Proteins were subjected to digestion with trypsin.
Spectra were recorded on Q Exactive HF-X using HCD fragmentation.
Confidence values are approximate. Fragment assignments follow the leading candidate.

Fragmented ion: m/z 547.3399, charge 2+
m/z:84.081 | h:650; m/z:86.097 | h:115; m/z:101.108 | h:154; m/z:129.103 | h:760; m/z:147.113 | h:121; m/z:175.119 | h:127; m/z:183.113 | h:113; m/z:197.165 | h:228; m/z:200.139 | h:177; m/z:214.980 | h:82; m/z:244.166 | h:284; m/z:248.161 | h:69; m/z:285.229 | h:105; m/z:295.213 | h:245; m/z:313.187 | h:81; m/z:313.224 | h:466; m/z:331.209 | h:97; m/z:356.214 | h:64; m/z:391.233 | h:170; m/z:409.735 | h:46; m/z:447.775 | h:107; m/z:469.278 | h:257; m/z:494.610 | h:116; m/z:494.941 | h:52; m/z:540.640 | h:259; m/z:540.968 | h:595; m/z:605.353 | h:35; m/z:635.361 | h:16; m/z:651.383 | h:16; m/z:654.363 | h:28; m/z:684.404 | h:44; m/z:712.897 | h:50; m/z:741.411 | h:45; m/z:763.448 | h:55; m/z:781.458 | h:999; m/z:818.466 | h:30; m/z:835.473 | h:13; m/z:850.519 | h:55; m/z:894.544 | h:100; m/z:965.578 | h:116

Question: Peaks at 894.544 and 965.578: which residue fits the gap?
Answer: A difference of 71.034 is observed; it matches alanine (A), residue mass 71.037.

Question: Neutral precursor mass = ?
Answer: M = (m/z − 1.00728) × 2 = 1092.665 Da.

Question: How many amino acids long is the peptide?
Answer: Its length is 10 residues.

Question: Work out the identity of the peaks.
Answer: 147.113 is y1 +K | 244.166 is y2 +P | 469.278 is y4 +PQ | 684.404 is y6 +SK | 781.458 is y7 +P | 391.233 is y7²⁺ | 894.544 is y8 +I | 447.775 is y8²⁺ | 965.578 is y9 +A | 200.139 is b2 +KA | 313.224 is b3 +I | 850.519 is b8 | 129.103 is y1-H2O | 763.448 is y7-H2O | 183.113 is b2-NH3 | 295.213 is b3-H2O | 101.108 is a1 | 285.229 is a3 | 313.187 is internal-PSK | 84.081 is imm K-NH3 | 86.097 is imm L/I

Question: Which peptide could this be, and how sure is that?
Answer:
#1 KAIPSKPQPK (confidence 0.99)

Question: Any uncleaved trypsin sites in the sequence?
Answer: 1 missed: after K1.

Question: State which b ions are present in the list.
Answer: b2, b3 and b8.

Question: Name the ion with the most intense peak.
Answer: The ion y7 gives the peak at m/z 781.458; it corresponds to the last 7 residues (PSKPQPK), charge 1+.

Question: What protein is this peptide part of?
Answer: Msx2-interacting protein (Spen, Q62504), residues 1120 to 1129.